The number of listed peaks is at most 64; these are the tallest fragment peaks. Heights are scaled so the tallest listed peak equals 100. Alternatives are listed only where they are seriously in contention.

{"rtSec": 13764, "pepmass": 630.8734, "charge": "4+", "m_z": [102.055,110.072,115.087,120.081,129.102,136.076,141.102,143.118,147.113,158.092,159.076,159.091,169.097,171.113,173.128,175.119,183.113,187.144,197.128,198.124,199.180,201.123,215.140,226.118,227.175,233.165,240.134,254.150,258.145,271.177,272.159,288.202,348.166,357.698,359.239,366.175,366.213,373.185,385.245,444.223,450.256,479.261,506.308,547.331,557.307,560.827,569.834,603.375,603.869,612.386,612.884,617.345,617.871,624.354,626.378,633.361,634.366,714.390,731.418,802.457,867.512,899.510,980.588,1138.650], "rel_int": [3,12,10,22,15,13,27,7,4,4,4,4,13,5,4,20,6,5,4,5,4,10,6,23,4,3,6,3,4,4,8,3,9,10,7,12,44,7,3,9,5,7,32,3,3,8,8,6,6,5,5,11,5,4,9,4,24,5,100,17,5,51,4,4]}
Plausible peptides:
#1 EVHLKFLLTGLLSGLPAPQFAIR (confidence 0.99)
PTMs: none
Formula: C120H194N30O29
Monoisotopic mass: 2519.4628 Da
Precursor error: +0.7 ppm
Matched intensity: 85%
Bonds covered: 14 of 22
Neutral mass: 2519.464 Da
Peaks accounted for: 102.055: a1; 110.072: immonium H; 120.081: immonium F; 141.102: internal-PA-CO; 143.118: internal-GL-CO; 158.092: y1-NH3; 159.076: internal-TG; 169.097: internal-PA; 171.113: internal-GL; 175.119: y1; 187.144: internal-LT-CO; 197.128: internal-LT-H2O; 198.124: internal-PQ-CO; 199.180: internal-LL-CO; 201.123: a2; 215.140: internal-LT; 226.118: internal-PQ; 227.175: internal-LL; 240.134: b4++; 254.150: internal-LTG-H2O; 258.145: internal-LSG; 271.177: y2-NH3; 272.159: internal-LTG; 288.202: y2; 348.166: b3-H2O; 357.698: y6-NH3++; 359.239: y3; 366.175: b3; 366.213: y6++; 373.185: internal-PQF; 385.245: internal-LLTG; 444.223: internal-APQF; 450.256: y8++; 479.261: b4; 506.308: y4; 557.307: internal-PQFAI; 560.827: b10-H2O++; 569.834: b10++; 617.345: y5-NH3; 626.378: b11++; 634.366: y5; 714.390: y6-NH3; 731.418: y6; 802.457: y7; 867.512: b7; 899.510: y8; 980.588: b8

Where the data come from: The sample analysed here came from Homo sapiens. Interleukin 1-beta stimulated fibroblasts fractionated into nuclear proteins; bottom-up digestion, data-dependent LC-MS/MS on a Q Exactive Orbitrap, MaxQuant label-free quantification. Recorded for this sample: material: fibroblast cells; treatment: interleukin 1-beta; extract: nuclear protein fraction; method: data-dependent LC-MS/MS, Q Exactive, label-free. Peptides were generated by digestion with trypsin. The experiment used HCD for fragmentation.